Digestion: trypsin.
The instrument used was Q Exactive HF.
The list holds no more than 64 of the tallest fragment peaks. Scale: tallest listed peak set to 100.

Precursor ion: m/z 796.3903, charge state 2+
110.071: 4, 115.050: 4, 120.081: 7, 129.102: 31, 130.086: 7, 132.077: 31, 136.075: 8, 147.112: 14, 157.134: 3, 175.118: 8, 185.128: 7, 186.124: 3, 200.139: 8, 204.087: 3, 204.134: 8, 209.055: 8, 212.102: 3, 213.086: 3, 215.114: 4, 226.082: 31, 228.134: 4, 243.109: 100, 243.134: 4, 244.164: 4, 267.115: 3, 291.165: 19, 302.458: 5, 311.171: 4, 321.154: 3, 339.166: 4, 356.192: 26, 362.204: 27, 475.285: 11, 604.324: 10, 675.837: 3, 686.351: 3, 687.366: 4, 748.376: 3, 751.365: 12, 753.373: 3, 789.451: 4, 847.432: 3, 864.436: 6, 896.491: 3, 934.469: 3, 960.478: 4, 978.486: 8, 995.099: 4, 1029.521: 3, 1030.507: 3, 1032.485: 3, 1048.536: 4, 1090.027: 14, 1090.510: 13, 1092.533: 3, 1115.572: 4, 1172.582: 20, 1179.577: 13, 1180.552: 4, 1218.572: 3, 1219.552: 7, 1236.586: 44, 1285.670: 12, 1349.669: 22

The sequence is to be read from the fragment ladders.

Taking the precursor at m/z 796.3903 with its charge of 2+, we get a neutral mass of 1590.766 Da.

y ions, from the C-terminus, starting at water plus a proton (19.018):
y1 147.112: +128.094 = K
y2 204.134: +57.022 = G
y3 291.165: +87.031 = S
y4 362.204: +71.039 = A
y5 475.285: +113.081 = L/I
y6 604.324: +129.039 = E
y7 751.365: +147.041 = M(+15.99)
y8 864.436: +113.071 = L/I
y9 978.486: +114.050 = N
y10 1092.533: +114.047 = N
y11 1179.577: +87.044 = S
y12 1236.586: +57.009 = G
y13 1349.669: +113.083 = L/I
Whole peptide (MH+) minus the last y ion: 242.10 = possibly N + Q (order not shown)

b series, read from the N-terminus, beginning at a proton (1.007):
b2 243.109: +242.102 = possibly N + Q (order not shown)
b3 356.192: +113.083 = L/I

Partial sequence: <gap 242.102>LGSNNLM(ox)ELASGK. I and L are not distinguished.

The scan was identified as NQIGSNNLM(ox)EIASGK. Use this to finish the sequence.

- NQ: calculated 242.102, observed 242.102
The whole peptide comes to 1590.767 Da, against 1590.766 measured.

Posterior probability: 99%
Assigned peaks:
129.102 y1-H2O
130.086 y1-NH3
147.112 y1
157.134 IA-CO internal
185.128 IA internal
186.124 y2-H2O
200.139 NL-CO internal
204.134 y2
215.114 a2
226.082 b2-NH3
228.134 NL internal
243.109 b2
243.134 EI internal
291.165 y3
339.166 b3-NH3
356.192 b3
362.204 y4
475.285 y5
604.324 y6
687.366 y7-CH4SO
751.365 y7
847.432 y8-NH3
864.436 y8
960.478 y9-H2O
978.486 y9
1092.533 y10
1115.572 y11-CH4SO
1172.582 y12-CH4SO
1179.577 y11
1218.572 y12-H2O
1219.552 y12-NH3
1236.586 y12
1285.670 y13-CH4SO
1349.669 y13